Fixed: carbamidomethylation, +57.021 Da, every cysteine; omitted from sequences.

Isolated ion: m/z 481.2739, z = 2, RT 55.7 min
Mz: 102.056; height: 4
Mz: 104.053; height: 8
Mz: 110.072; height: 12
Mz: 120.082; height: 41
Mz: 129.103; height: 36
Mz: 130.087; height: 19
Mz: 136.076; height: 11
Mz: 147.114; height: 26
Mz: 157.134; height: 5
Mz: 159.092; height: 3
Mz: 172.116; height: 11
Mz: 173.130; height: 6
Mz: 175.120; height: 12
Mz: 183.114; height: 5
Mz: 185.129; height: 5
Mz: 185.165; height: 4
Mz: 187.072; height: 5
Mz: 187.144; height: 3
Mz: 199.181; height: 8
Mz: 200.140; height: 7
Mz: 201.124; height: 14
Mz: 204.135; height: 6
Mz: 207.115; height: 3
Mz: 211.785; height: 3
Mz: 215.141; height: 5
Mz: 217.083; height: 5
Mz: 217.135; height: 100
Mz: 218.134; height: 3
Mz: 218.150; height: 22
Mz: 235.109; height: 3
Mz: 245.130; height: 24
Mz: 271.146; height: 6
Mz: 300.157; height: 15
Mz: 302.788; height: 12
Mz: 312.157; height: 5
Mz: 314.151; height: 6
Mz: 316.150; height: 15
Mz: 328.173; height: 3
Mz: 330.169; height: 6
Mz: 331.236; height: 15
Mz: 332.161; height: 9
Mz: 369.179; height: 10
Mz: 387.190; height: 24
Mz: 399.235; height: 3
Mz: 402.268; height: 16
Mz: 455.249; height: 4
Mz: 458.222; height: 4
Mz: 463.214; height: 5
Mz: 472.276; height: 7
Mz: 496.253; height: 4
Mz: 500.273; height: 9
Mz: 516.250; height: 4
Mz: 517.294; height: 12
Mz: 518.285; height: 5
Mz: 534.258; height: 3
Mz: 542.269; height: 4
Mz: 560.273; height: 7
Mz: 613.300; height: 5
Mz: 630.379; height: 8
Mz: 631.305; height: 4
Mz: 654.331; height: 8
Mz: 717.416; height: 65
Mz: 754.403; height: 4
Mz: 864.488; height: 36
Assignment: PFSLDALAK (confident)
Calculated mass: 960.5280 Da | Mass error: +5.4 ppm | Intensity explained: 74% | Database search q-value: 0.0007 | Peptide ends: one end was not made by the enzyme
Fragment ions:
147.114  y1
218.150  y2
331.236  y3
402.268  y4
517.294  y5
630.379  y6
717.416  y7
864.488  y8
245.130  b2
332.161  b3
560.273  b5
631.305  b6
129.103  y1-H2O
130.087  y1-NH3
200.140  y2-H2O
201.124  y2-NH3
500.273  y5-NH3
314.151  b3-H2O
542.269  b5-H2O
613.300  b6-H2O
217.135  a2
157.134  internal AL-CO
185.129  internal AL
187.072  internal DA
207.115  internal FS-CO
235.109  internal FS
300.157  internal LDA
316.150  internal SLD
387.190  internal SLDA
120.082  imm(F)

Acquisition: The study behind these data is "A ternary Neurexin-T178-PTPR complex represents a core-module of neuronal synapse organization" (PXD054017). Organisms in this study: Mus musculus and Rattus norvegicus. The proteins had been digested by trypsin. Peptide fragmentation: HCD.